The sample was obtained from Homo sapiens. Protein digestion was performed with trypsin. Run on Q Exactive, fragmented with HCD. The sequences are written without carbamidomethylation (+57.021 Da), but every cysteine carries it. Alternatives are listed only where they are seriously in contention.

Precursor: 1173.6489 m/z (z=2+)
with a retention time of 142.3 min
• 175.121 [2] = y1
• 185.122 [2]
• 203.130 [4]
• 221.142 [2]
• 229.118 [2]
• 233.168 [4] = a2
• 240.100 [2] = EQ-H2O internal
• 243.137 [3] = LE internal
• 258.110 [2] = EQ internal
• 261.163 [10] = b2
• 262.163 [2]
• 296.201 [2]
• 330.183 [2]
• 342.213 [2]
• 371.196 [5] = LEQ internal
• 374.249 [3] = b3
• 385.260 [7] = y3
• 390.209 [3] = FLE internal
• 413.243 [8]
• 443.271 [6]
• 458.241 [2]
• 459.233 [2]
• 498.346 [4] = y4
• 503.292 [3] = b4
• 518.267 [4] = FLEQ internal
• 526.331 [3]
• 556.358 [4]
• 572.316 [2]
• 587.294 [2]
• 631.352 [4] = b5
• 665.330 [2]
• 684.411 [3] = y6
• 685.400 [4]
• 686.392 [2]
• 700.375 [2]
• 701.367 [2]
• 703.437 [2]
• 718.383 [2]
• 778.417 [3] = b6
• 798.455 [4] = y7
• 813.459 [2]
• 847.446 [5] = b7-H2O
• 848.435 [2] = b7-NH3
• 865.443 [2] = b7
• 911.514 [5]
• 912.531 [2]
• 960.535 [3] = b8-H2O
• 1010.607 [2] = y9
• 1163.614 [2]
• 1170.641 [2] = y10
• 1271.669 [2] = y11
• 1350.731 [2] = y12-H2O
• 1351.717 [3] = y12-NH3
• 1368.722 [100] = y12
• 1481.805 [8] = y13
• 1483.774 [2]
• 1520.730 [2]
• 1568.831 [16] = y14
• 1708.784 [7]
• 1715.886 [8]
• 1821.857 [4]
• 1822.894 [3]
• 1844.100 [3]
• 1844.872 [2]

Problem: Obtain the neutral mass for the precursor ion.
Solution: Evaluating 2 × (m/z − 1.00728) gives 2345.283 Da.

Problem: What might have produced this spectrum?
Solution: {"LFLEQFSIPTCVLNGELPLR": "99%"}